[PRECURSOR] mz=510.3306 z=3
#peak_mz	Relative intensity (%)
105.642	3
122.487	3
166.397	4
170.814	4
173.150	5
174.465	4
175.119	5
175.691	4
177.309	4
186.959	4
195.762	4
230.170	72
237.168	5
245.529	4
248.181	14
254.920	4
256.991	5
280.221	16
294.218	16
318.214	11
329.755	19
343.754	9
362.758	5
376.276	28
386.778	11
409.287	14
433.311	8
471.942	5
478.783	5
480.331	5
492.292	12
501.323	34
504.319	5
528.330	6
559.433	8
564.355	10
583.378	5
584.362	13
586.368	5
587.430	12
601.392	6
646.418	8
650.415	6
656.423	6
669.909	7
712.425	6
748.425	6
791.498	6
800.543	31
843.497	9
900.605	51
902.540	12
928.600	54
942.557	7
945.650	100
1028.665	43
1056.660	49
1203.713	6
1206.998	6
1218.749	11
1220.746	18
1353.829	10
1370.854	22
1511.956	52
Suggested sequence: (tmt)-K(tmt)VNQQPK(tmt)
Assignment confidence: 99%
Chemical formula: C60[13C]12H124N15[15N]3O17
Precursor mass error: -0.4 ppm
Intensity explained: 45%
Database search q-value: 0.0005
Precursor neutral mass: 1527.970 Da
Residues whose order the peaks leave open: none
Annotation: y1 (376.276) | y2^2 (237.168) | y3 (601.392) | y5 (843.497) | y6 (942.557) | b1 (587.430) | b1^2 (294.218) | b2^2 (343.754) | b3 (800.543) | b4 (928.600) | b5 (1056.660) | y3-H2O (583.378) | y3-NH3 (584.362) | y4-NH3 (712.425) | a1 (559.433) | a4 (900.605) | a5 (1028.665) | whole tag (230.170)

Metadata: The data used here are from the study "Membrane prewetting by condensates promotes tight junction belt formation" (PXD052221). This one is from Canis lupus familiaris. Sample details: strain: MDCK-II. The proteins had been digested by trypsin. Acquisition instrument: Orbitrap Fusion Lumos.